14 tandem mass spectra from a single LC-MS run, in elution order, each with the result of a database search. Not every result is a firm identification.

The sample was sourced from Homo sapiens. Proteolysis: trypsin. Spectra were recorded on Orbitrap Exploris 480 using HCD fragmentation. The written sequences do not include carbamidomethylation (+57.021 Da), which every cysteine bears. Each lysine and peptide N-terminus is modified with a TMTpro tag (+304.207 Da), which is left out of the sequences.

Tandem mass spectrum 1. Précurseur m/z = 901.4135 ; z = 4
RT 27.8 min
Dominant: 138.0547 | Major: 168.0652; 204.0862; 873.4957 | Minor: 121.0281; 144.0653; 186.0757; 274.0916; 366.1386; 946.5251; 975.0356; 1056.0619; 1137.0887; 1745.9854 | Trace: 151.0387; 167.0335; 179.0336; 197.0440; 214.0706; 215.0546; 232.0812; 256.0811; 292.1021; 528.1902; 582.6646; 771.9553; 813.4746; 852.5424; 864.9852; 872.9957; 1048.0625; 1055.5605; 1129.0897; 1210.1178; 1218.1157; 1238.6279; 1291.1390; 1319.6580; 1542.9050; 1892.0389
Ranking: unknown

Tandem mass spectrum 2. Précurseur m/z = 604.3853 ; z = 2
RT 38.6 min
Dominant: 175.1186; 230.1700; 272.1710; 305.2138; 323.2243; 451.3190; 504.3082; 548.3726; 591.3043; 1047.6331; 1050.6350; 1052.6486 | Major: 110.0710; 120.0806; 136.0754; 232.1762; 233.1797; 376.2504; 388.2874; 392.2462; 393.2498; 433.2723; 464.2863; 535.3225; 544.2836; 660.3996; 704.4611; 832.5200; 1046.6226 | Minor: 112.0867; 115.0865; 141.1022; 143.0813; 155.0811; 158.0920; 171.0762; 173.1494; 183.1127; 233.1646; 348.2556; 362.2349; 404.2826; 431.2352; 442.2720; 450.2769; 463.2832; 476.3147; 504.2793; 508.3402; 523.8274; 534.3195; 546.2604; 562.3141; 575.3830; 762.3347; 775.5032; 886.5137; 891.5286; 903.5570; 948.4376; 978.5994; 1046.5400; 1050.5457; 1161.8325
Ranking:
1. AGAVGPK (0.45)
Interpreted peaks:
| m/z | ion |
|---|---|
| 451.32 | y1 |
| 548.37 | y2 |
| 704.46 | y4 |
| 775.50 | y5 |
| 832.52 | y6 |
| 376.25 | b1 |
| 433.27 | b2 |
| 504.31 | b3 |
| 660.40 | b5 |
| 348.26 | a1 |
| 476.31 | a3 |
| 305.21 | tag ion |

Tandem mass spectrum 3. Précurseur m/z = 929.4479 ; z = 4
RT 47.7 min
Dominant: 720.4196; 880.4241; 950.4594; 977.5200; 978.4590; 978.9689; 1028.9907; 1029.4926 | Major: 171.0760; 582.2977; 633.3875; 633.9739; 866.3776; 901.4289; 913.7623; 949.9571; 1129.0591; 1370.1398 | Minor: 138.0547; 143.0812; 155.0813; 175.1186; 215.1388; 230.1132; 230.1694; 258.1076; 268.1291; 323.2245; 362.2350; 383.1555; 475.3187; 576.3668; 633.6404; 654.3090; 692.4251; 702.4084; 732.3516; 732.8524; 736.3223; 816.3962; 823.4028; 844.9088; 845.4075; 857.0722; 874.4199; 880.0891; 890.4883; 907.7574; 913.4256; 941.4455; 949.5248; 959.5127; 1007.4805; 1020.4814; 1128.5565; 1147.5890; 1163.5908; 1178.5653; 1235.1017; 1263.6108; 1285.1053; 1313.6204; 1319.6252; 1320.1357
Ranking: not identified

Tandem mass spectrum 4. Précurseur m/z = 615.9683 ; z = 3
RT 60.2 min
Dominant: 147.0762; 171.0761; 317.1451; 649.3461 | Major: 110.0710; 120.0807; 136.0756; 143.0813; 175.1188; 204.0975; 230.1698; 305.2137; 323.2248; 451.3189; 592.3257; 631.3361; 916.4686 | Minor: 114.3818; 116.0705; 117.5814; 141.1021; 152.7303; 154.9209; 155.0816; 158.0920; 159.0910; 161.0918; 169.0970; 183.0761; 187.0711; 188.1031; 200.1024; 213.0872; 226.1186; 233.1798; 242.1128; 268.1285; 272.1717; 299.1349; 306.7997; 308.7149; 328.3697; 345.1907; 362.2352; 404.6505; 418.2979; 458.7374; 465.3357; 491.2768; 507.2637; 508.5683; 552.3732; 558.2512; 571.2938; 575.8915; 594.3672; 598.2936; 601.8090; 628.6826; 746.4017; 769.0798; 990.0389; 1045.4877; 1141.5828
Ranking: unknown

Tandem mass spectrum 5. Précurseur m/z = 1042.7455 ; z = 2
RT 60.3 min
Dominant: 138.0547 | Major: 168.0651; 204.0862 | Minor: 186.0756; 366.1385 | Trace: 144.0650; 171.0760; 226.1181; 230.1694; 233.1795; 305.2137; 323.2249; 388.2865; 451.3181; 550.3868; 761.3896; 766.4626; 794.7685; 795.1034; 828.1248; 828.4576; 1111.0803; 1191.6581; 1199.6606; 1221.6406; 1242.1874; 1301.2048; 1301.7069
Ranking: unassigned

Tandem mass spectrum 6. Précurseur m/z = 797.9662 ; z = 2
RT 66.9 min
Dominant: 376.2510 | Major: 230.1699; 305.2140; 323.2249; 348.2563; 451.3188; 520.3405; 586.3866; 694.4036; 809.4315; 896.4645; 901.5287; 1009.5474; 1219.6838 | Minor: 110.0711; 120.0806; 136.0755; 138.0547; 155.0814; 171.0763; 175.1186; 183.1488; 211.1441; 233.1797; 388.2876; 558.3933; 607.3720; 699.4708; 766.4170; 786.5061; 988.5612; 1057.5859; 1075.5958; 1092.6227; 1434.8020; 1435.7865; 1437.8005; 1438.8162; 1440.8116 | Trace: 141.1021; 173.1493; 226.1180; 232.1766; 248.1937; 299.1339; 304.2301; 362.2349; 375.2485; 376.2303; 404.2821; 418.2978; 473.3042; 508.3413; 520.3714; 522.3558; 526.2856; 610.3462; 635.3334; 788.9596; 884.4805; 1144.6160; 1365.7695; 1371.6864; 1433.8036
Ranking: not identified

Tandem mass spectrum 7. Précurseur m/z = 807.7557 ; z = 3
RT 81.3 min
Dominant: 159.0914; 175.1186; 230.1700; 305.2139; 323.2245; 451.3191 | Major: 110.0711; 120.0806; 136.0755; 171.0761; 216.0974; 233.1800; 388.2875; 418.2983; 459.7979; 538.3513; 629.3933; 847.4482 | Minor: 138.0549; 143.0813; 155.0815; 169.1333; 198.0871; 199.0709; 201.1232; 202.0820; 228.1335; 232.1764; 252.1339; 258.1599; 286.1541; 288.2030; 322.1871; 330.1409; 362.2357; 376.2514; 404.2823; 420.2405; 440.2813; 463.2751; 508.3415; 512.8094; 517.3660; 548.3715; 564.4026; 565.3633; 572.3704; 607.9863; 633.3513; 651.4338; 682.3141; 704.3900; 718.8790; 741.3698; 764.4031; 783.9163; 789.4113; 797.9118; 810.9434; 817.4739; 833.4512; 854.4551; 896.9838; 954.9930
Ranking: no confident match

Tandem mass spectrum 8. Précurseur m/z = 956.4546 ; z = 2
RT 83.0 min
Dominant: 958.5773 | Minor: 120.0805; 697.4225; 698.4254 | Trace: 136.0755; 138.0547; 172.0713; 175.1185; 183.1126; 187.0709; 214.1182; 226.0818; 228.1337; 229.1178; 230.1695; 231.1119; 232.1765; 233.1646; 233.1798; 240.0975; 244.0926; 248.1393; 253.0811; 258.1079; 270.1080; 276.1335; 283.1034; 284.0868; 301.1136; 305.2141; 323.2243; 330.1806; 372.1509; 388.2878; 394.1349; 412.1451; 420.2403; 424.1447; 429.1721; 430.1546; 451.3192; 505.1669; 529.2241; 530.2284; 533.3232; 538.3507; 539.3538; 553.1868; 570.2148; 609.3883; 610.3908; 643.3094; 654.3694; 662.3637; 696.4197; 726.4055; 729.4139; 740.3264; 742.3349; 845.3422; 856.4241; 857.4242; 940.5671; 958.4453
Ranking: no peptide assigned

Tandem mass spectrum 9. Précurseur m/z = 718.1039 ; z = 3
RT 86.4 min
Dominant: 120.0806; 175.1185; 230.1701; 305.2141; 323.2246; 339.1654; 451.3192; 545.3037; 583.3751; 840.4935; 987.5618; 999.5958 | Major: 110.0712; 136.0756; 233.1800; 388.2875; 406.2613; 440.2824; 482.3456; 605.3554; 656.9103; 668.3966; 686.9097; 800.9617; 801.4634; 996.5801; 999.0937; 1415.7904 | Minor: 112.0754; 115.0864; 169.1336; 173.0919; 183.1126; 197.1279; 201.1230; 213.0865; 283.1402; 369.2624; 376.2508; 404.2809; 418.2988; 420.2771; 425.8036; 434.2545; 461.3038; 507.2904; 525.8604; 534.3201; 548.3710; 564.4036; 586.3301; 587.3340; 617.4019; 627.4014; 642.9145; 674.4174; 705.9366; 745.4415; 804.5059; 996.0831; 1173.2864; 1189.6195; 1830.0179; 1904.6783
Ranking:
1. KLLSDFPVVPTATR (0.95)
Interpreted peaks:
| m/z | ion |
|---|---|
| 175.12 | y1 |
| 545.30 | y5 |
| 840.49 | y8 |
| 987.56 | y9 |
| 1189.62 | y11 |
| 1415.79 | y13 |
| 369.26 | b1^2 |
| 425.80 | b2^2 |
| 482.35 | b3^2 |
| 525.86 | b4^2 |
| 583.38 | b5^2 |
| 656.91 | b6^2 |
| 804.51 | b9^2 |
| 120.08 | imm. F |
| 305.21 | tag ion |

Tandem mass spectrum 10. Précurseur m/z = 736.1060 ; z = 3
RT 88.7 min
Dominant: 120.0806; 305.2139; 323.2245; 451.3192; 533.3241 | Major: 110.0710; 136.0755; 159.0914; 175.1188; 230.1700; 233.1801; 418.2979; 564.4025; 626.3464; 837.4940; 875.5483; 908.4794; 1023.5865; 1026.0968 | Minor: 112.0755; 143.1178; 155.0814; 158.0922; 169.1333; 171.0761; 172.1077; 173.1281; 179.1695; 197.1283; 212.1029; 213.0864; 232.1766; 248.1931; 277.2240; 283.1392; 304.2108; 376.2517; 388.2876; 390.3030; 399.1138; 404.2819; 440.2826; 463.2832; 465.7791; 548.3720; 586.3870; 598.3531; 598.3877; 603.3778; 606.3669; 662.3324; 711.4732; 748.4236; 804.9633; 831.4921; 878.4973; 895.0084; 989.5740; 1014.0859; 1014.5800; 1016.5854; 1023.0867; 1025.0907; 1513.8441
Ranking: unidentified

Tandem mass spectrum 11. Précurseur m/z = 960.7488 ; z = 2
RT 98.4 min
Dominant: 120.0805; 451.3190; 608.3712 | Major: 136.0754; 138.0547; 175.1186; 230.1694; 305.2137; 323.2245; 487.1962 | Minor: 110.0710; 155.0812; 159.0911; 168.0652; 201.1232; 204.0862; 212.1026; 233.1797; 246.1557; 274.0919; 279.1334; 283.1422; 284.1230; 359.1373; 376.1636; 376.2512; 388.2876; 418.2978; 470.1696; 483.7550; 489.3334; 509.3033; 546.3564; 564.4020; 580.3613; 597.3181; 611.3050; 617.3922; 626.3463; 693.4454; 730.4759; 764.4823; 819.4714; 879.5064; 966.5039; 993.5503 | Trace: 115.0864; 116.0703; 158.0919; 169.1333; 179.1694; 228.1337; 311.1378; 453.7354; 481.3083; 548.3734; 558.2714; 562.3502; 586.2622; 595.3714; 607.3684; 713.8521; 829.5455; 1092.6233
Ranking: not identified

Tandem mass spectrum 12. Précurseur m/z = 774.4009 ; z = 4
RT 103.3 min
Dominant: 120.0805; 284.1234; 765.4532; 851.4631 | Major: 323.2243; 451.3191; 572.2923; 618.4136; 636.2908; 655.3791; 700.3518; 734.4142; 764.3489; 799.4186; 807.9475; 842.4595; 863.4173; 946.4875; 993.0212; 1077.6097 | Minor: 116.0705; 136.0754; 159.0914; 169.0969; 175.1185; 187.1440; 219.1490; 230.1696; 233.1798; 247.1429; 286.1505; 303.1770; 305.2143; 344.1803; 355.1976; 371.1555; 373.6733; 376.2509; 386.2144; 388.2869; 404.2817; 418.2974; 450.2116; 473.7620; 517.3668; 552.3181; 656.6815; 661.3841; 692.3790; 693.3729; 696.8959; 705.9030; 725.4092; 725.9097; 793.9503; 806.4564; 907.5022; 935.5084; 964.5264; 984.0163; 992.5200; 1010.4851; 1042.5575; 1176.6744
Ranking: no confident match

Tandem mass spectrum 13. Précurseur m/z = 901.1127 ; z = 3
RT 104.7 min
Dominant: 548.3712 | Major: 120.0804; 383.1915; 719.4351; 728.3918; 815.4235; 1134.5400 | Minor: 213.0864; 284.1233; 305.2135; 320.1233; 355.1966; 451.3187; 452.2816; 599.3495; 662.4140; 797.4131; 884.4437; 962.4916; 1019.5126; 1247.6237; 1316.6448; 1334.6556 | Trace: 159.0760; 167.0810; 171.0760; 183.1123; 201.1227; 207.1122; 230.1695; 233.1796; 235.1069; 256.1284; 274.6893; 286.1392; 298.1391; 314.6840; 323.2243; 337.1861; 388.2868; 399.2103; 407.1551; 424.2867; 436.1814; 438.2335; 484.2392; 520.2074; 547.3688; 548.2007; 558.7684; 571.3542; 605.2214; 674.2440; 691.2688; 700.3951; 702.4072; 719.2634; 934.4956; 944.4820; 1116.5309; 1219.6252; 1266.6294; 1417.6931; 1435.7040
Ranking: unassigned

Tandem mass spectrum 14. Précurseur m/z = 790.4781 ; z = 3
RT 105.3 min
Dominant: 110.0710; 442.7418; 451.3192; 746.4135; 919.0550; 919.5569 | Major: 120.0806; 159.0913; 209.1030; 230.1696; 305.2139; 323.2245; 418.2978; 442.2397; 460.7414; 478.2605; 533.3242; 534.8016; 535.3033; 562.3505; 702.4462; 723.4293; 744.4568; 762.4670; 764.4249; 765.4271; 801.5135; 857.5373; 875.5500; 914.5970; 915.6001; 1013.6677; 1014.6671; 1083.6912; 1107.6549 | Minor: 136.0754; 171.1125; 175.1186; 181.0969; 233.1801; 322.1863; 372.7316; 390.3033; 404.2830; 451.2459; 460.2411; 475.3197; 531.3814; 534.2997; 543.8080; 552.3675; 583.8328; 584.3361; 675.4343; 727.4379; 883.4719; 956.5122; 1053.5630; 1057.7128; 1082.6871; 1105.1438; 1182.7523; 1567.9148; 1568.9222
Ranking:
1. LDPPPSPHANRKK (0.30)
2. IDLRPVLGEGVPILASFLR (0.25)
Interpreted peaks for the first candidate:
| m/z | ion |
|---|---|
| 451.32 | y1 |
| 919.06 | y11^2 |
| 418.30 | b1 |
| 533.32 | b2 |
| 390.30 | a1 |
| 110.07 | imm. H |
| 305.21 | tag ion |
| 919.56 | y11^2 13C |